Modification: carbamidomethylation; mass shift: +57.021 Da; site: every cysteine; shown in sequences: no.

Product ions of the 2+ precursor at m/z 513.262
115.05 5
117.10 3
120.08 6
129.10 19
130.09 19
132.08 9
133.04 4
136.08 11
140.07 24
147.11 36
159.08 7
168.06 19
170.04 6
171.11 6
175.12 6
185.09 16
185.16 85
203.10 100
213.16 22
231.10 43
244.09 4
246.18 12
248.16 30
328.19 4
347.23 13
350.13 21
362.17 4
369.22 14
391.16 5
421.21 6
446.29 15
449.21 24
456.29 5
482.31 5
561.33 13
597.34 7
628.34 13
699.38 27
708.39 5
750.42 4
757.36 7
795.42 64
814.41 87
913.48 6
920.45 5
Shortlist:
1. TESFDVVTK 0.99
Elemental formula: C45H72N10O17 | Calculated mass: 1024.5077 Da | Bond coverage: 7 of 8 | Observed mass: 1024.509 Da | Order taken from the database: T1-E2
Peak assignments:
115.05 5 none
117.10 3 none
120.08 6 F immonium
129.10 19 y1-H2O
130.09 19 y1-NH3
132.08 9 none
133.04 4 none
136.08 11 none
140.07 24 none
147.11 36 y1
159.08 7 none
168.06 19 none
170.04 6 none
171.11 6 none
175.12 6 none
185.09 16 none
185.16 85 none
203.10 100 a2
213.16 22 none
231.10 43 b2
244.09 4 none
246.18 12 none
248.16 30 y2
328.19 4 none
347.23 13 y3
350.13 21 int SFD
362.17 4 none
369.22 14 none
391.16 5 none
421.21 6 none
446.29 15 y4
449.21 24 none
456.29 5 none
482.31 5 none
561.33 13 y5
597.34 7 none
628.34 13 none
699.38 27 none
708.39 5 y6
750.42 4 none
757.36 7 none
795.42 64 y7
814.41 87 none
913.48 6 none
920.45 5 none
Likely co-fragmented peptide: LVDADGPLAR/2 at m/z 513.78, with y1 175.12, b2 213.16, b3 328.19, y4 456.29, y6 628.34, y7 699.38, y8 814.41

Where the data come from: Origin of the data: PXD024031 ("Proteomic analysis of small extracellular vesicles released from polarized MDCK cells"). The sample was taken from Canis lupus familiaris. Recorded for this sample: strain: MDCK; material: small extracellular vesicles (100,000 g pellet) from conditioned medium; medium: culture medium without fetal bovine serum. Digestion protease: trypsin. Instrument | Q Exactive.